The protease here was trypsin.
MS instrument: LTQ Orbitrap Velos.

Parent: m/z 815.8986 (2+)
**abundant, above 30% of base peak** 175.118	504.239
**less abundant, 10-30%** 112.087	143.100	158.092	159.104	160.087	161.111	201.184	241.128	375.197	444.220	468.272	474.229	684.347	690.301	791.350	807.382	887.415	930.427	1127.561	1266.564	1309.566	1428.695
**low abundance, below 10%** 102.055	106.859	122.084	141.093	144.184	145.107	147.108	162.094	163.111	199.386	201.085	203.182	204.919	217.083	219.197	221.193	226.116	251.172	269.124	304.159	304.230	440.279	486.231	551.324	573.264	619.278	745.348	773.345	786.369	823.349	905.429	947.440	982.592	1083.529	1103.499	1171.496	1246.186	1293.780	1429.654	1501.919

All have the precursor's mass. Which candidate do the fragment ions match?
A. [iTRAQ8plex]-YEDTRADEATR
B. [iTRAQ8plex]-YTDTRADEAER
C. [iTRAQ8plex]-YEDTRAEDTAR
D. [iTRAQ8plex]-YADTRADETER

Which one? B, [iTRAQ8plex]-YTDTRADEAER.

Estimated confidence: 0.99
Identified fragments: 102.055 E immonium, 112.087 R-NH3 immonium, 158.092 y1-NH3+, 175.118 y1+, 201.085 int(EA), 217.083 int(TD), 304.159 y2+, 375.197 y3+, 440.279 a1+, 444.220 int(DTRA), 468.272 b1+, 474.229 y8++, 486.231 y4-H2O+, 504.239 y4+, 573.264 y10-H2O++, 684.347 b3+, 690.301 y6+, 807.382 precursor-NH3++, 930.427 y8-NH3+, 947.440 y8+, 1127.561 b7+